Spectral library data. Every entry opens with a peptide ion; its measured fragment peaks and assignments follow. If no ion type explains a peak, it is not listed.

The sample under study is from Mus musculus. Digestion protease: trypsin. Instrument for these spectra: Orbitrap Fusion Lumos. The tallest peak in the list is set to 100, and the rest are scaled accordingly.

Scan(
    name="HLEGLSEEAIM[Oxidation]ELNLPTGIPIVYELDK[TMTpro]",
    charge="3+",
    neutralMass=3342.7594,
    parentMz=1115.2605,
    mz_values=[110.071, 136.075, 171.112, 181.096, 183.149, 199.107, 211.143, 223.155, 228.133, 238.118, 251.150, 256.128, 277.085, 293.113, 305.214, 310.212, 341.217, 362.181, 369.212, 380.192, 390.168, 451.319, 504.211, 522.302, 550.296, 566.345, 602.317, 679.429, 748.360, 766.371, 790.460, 808.471, 895.413, 938.458, 948.440, 966.450, 971.533, 1070.603, 1079.533, 1226.568, 1280.737, 1291.606, 1355.608, 1468.694, 1518.736, 1582.731],
    intensity_values=[41, 13, 7, 14, 44, 11, 56, 28, 18, 38, 39, 38, 26, 7, 26, 35, 43, 20, 27, 9, 13, 94, 7, 14, 20, 55, 8, 56, 9, 16, 8, 34, 42, 11, 15, 100, 60, 25, 80, 22, 71, 10, 19, 14, 15, 9],
    ann=["Imm-H", "Imm-Y", "int. GL", "int. PT-H2O", "int. LP-CO", "int. PT", "int. LP", "a2", "int. LN", "int. PTG-H2O", "b2", "int. PTG", "int. M[Oxidation]E", "int. YE", "whole tag", "int. PIV", "int. LNL", "b3-H2O", "int. LPTG", "b3", "int. IM[Oxidation]E", "y1", "int. M[Oxidation]ELN", "a5", "b5", "y2", "int. PIVYE", "y3", "b7-H2O", "b7", "y4-H2O", "y4", "b8", "b17-H2O++", "b9-H2O", "b9", "y5", "y6", "b10", "b11", "y8", "b12-CH4SO", "b12", "b13", "b14-CH4SO", "b14"]
)
Estimated confidence: confident, 99%

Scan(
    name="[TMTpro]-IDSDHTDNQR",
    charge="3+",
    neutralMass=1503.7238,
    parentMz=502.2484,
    mz_values=[110.071, 112.087, 158.092, 175.119, 239.113, 253.093, 286.150, 303.177, 305.214, 390.303, 400.193, 417.220, 418.298, 515.220, 532.246, 533.325, 602.346, 615.283, 620.356, 633.294, 735.383, 752.342, 770.353, 954.398, 972.410, 1069.426, 1087.437],
    intensity_values=[100, 5, 11, 34, 4, 5, 8, 11, 20, 8, 11, 58, 16, 4, 31, 29, 4, 6, 7, 67, 50, 23, 36, 4, 10, 8, 16],
    ann=["Imm-H", "Imm-R-NH3", "y1-NH3", "y1", "int. HT", "int. DH", "y2-NH3", "y2", "whole tag", "a1", "y3-NH3", "y3", "b1", "y4-NH3", "y4", "b2", "b3-H2O", "y5-H2O", "b3", "y5", "b4", "y6-H2O", "y6", "y8-H2O", "y8", "y9-H2O", "y9"]
)
Estimated confidence: confident, 99%